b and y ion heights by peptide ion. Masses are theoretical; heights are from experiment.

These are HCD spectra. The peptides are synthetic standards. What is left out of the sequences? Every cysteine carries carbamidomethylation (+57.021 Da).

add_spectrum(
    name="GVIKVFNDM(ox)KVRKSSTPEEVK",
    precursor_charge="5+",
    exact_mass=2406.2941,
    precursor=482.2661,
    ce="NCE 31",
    m_z=[147.1128, 157.0972, 246.1812, 270.1812, 301.1632, 375.2238, 398.2762, 497.3446, 504.2664, 512.2801, 540.3081, 550.6224, 569.3188, 580.8171, 588.6367, 601.3192, 603.0013, 624.3445, 630.3513, 637.6595, 670.6823, 678.3665, 694.3988, 702.3668, 713.3807, 767.9165, 825.4300, 882.4515, 955.9857],
    abundance=[0.959, 0.466, 1.000, 0.072, 0.893, 0.286, 0.046, 0.202, 0.393, 0.206, 0.041, 0.082, 0.069, 0.062, 0.261, 0.874, 0.213, 0.100, 0.182, 0.361, 0.880, 0.097, 0.085, 0.090, 0.479, 0.081, 0.069, 0.151, 0.087],
    annotation=["y1", "b2", "y2", "b3", "y5 2+", "y3", "b4", "b5", "y4", "y13 3+", "b14 3+", "y14 3+", "b15 3+", "y10 2+", "y15 3+", "y5", "b16 3+", "b11 2+", "y11 2+", "y16 3+", "y17 3+", "b18 3+", "y12 2+", "y6", "y18 3+", "y13 2+", "y14 2+", "y15 2+", "y16 2+"]
)

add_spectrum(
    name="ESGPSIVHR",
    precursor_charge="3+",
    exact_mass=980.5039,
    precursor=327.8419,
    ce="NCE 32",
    m_z=[156.5926, 175.1190, 206.1268, 262.6688, 306.1848, 312.1779, 354.7112, 383.2219, 411.2463, 524.3303, 611.3624, 708.4152],
    abundance=[0.041, 0.769, 0.048, 0.040, 0.116, 0.519, 0.181, 0.025, 0.957, 0.355, 1.000, 0.067],
    annotation=["y2 2+", "y1", "y3 2+", "y4 2+", "y5 2+", "y2", "y6 2+", "y7 2+", "y3", "y4", "y5", "y6"]
)

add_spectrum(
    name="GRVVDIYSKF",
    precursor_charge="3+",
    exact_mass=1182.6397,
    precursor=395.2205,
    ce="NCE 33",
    m_z=[166.0863, 214.1299, 272.6419, 294.1812, 313.1983, 381.2133, 412.2667, 527.2936, 544.2766, 640.3777, 657.3607],
    abundance=[0.096, 0.109, 0.013, 0.168, 0.101, 0.164, 0.100, 1.000, 0.116, 0.086, 0.008],
    annotation=["y1", "b2", "y4 2+", "y2", "b3", "y3", "b4", "b5", "y4", "b6", "y5"]
)

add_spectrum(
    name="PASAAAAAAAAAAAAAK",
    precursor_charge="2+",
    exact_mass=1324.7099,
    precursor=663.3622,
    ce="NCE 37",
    m_z=[147.1128, 169.0972, 218.1499, 256.1292, 289.1870, 327.1663, 360.2242, 398.2034, 429.2456, 431.2613, 469.2405, 500.2827, 502.2984, 540.2776, 573.3355, 611.3148, 644.3726, 682.3519, 786.4468, 824.4261, 857.4839, 928.5211, 999.5582, 1157.6273],
    abundance=[0.437, 1.000, 0.254, 0.914, 0.259, 0.628, 0.362, 0.415, 0.046, 0.268, 0.271, 0.046, 0.261, 0.196, 0.197, 0.116, 0.220, 0.065, 0.272, 0.081, 0.272, 0.225, 0.151, 0.130],
    annotation=["y1", "b2", "y2", "b3", "y3", "b4", "y4", "b5", "y11 2+", "y5", "b6", "y13 2+", "y6", "b7", "y7", "b8", "y8", "b9", "y10", "b11", "y11", "y12", "y13", "y15"]
)

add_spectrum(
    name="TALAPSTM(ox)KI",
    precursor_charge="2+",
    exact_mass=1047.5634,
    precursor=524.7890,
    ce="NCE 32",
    m_z=[132.1019, 173.0921, 260.1969, 286.1761, 346.6860, 357.2133, 382.2046, 407.2323, 508.2799, 595.3120, 692.3647, 763.4019, 876.4859, 947.5230],
    abundance=[0.020, 0.688, 0.054, 0.649, 0.385, 0.096, 0.042, 0.067, 0.060, 0.073, 1.000, 0.387, 0.178, 0.025],
    annotation=["y1", "b2", "y2", "b3", "y6 2+", "b4", "y7 2+", "y3", "y4", "y5", "y6", "y7", "y8", "y9"]
)

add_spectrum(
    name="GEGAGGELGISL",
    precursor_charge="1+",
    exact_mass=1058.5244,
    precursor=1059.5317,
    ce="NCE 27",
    m_z=[187.0713, 219.1339, 244.0928, 315.1299, 332.2180, 372.1514, 389.2395, 429.1729, 502.3235, 558.2155, 631.3661, 671.2995, 688.3876, 728.3210, 745.4091, 816.4462, 841.4050, 873.4677, 928.4371, 1002.5102],
    abundance=[0.041, 0.076, 0.111, 0.093, 0.037, 0.158, 0.031, 0.067, 0.210, 0.312, 0.051, 0.622, 0.038, 0.619, 0.073, 0.037, 1.000, 0.134, 0.292, 0.008],
    annotation=["b2", "y2", "b3", "b4", "y3", "b5", "y4", "b6", "y5", "b7", "y6", "b8", "y7", "b9", "y8", "y9", "b10", "y10", "b11", "y11"]
)

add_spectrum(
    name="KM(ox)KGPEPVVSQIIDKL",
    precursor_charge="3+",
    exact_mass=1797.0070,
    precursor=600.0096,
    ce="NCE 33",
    m_z=[132.1019, 260.1969, 276.1376, 279.6570, 344.1783, 365.2289, 375.2238, 392.7047, 404.2326, 408.7449, 442.2390, 458.2791, 461.2541, 488.3079, 491.7731, 535.2892, 556.3397, 558.3068, 599.3184, 601.3920, 655.8605, 687.3494, 729.4505, 769.9160, 816.4825, 835.4633, 883.4706, 915.5510, 982.5390, 1014.6194, 1069.5710, 1111.6721, 1197.6296],
    abundance=[0.581, 0.607, 0.168, 0.031, 0.319, 0.035, 0.611, 0.604, 0.067, 0.037, 1.000, 0.016, 0.062, 0.476, 0.363, 0.126, 0.225, 0.076, 0.397, 0.330, 0.248, 0.454, 0.100, 0.058, 0.587, 0.041, 0.077, 0.460, 0.066, 0.085, 0.037, 0.104, 0.034],
    annotation=["y1", "y2", "b2", "b5 2+", "b6 2+", "y6 2+", "y3", "b7 2+", "b3", "y7 2+", "b8 2+", "y8 2+", "b4", "y4", "b9 2+", "b10 2+", "y10 2+", "b5", "b11 2+", "y5", "b12 2+", "b6", "y6", "b14 2+", "y7", "y15 2+", "b8", "y8", "b9", "y9", "b10", "y10", "b11"]
)

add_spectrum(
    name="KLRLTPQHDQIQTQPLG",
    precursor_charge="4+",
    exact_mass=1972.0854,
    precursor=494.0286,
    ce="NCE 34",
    m_z=[189.1234, 242.1863, 286.1761, 306.7132, 325.5347, 363.8770, 398.2874, 406.5632, 414.2347, 419.2689, 444.2578, 486.9440, 487.7983, 515.2824, 520.6266, 545.3118, 563.3128, 609.3411, 612.4191, 665.8831, 729.9124, 780.4363, 837.5305, 844.4656, 974.5894, 1089.6163],
    abundance=[0.140, 0.014, 0.594, 0.026, 0.007, 0.027, 0.012, 0.329, 0.061, 0.028, 0.264, 0.522, 0.071, 0.383, 0.542, 0.214, 0.034, 0.874, 0.057, 1.000, 0.634, 0.166, 0.023, 0.037, 0.015, 0.021],
    annotation=["y2", "b2", "y3", "b5 2+", "b8 3+", "b9 3+", "b3", "b10 3+", "y4", "b7 2+", "b11 3+", "b12 3+", "b8 2+", "y5", "b13 3+", "b9 2+", "b14 3+", "b10 2+", "b5", "b11 2+", "b12 2+", "b13 2+", "b7", "b14 2+", "b8", "b9"]
)